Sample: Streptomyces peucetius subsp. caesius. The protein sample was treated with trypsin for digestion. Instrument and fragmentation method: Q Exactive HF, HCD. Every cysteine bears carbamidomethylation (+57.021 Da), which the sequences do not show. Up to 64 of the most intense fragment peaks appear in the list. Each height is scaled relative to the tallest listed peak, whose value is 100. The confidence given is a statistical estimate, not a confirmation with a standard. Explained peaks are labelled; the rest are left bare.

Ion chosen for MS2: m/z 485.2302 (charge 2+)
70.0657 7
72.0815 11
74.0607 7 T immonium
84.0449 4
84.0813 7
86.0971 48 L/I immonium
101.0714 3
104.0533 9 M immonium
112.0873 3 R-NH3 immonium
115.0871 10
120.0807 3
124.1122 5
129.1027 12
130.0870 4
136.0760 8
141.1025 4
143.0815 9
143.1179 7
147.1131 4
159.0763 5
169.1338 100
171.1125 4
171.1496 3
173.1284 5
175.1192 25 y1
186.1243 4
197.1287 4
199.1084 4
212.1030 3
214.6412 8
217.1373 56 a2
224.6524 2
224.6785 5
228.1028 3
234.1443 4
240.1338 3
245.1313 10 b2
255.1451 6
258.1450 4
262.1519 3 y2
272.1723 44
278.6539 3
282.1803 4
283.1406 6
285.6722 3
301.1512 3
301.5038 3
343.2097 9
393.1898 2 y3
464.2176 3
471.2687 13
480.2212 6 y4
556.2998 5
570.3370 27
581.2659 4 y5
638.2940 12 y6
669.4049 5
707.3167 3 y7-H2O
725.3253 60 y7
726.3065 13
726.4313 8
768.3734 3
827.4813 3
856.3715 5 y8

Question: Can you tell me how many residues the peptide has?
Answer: Length: 9 residues.

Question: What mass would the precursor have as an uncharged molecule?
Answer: By the relation M = (m/z − 1.00728) × 2, M is 968.446 Da.

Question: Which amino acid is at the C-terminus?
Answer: Arginine [R].

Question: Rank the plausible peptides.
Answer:
1. LMSGTSMSR	99%
Probably co-isolated: AATGVVQAPR (2+, m/z 485.28): b2 at 143.08; y2 at 272.17; b4 at 301.15; y3 at 343.21; y4 at 471.27; y5 at 570.34; y6 at 669.40; y7 at 726.43